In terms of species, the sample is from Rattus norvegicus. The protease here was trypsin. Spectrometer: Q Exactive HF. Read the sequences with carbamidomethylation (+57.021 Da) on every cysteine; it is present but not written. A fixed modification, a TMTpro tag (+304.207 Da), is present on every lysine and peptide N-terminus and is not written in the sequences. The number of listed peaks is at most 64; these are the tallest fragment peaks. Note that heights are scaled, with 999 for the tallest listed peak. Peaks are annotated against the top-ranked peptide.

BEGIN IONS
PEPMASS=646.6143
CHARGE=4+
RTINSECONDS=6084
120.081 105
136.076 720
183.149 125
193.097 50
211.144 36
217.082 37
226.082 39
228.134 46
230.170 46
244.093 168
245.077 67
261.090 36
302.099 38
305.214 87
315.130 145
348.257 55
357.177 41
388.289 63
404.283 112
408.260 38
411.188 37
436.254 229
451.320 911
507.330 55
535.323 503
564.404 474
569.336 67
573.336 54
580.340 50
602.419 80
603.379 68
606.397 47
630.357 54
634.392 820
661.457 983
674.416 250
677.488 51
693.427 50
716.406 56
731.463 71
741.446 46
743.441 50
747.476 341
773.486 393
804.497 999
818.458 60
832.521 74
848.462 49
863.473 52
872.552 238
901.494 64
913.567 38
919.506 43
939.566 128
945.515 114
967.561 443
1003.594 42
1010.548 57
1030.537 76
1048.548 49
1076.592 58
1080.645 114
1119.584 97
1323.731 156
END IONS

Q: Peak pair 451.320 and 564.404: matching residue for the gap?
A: The gap is 113.084, which matches leucine or isoleucine (L/I), residue mass 113.084.

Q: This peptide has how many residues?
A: Its length is 18 residues.

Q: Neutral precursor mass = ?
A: 2582.428 Da [(m/z − 1.00728) × 4].

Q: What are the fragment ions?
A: 136.076 [imm. Y] | 183.149 [int. PL-CO] | 211.144 [int. PL] | 217.082 [int. DE-CO] | 226.082 [int. NE-H2O] | 228.134 [int. IN] | 244.093 [int. NE] | 245.077 [int. DE] | 302.099 [int. DEG] | 305.214 [intact tag] | 315.130 [int. NEA] | 357.177 [int. INE] | 408.260 [a1] | 436.254 [b1] | 451.320 [y1] | 507.330 [a2] | 535.323 [b2] | 564.404 [y2] | 606.397 [a3] | 634.392 [b3] | 661.457 [y3] | 747.476 [b4] | 804.497 [b5] | 832.521 [y5] | 939.566 [a6] | 967.561 [b6] | 1076.592 [y7] | 1080.645 [b7] | 1323.731 [b9]

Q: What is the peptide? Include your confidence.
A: MVVLGYINEAIDEGNPLK
Probability correct: 99%

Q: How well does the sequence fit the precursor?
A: The calculated value is m/z 646.6142, and the resulting error is +0.2 ppm.